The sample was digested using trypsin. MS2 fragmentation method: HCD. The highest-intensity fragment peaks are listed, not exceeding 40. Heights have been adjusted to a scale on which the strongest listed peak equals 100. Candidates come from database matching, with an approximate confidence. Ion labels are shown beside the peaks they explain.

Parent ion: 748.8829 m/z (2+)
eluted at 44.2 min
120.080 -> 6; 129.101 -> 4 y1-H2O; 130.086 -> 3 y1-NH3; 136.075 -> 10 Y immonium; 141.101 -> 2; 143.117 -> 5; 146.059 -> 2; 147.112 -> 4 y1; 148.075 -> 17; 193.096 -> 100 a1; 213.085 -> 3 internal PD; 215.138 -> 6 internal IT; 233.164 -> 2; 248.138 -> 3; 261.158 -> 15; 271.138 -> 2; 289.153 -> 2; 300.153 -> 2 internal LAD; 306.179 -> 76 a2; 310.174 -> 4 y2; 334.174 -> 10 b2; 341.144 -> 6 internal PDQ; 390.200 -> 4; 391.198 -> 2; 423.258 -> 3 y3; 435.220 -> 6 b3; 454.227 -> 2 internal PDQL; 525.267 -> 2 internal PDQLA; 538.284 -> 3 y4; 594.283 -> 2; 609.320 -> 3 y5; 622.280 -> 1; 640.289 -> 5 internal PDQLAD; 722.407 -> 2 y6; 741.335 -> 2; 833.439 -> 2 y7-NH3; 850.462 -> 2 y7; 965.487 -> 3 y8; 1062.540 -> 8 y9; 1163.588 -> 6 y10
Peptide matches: {"(+57.02)-YITPDQLADLYK": "leaning, 75%"}
Observed mass: 1495.751 Da